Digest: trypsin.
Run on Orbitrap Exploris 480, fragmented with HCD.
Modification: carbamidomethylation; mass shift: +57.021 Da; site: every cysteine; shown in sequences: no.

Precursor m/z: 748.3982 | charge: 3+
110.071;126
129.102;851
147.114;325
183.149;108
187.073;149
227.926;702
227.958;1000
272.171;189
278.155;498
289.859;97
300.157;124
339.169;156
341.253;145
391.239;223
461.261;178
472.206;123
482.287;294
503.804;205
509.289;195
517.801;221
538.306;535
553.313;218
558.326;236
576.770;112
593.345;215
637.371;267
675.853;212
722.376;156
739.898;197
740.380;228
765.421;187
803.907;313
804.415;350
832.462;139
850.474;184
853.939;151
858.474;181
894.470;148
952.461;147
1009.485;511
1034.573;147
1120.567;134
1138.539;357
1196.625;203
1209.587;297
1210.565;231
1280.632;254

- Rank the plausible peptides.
  KLVHDKELAAEDEQVFLMK
Posterior probability: 99%
Other contenders: none close

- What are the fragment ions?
  147.114 -> y1+, 278.155 -> y2+, 391.239 -> y3+, 538.306 -> y4+, 637.371 -> y5+, 765.421 -> y6+, 894.470 -> y7+, 1009.485 -> y8+, 1138.539 -> y9+, 1209.587 -> y10+, 1280.632 -> y11+, 341.253 -> b3+, 593.345 -> b5+, 850.474 -> b7+, 482.287 -> b8++, 517.801 -> b9++, 553.313 -> b10++, 803.907 -> b14++, 129.102 -> y1-H2O+, 832.462 -> b7-H2O+, 509.289 -> b9-NH3++, 472.206 -> int DEQV, 110.071 -> imm. H, 804.415 -> b14++ 13C

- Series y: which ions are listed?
  y1, y2, y3, y4, y5, y6, y7, y8, y9, y10 and y11.

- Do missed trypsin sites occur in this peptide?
  Number missed: 2, directly after K1 and K6.

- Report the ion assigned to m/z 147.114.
  m/z: 147.114 | Ion: y1+ | Description: the last residue (K), charge 1+

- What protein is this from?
  Cytoplasmic dynein 1 light intermediate chain 2 (Dync1li2, Q6PDL0, Mus musculus), residues 347 to 365 (shared; other genes: 2).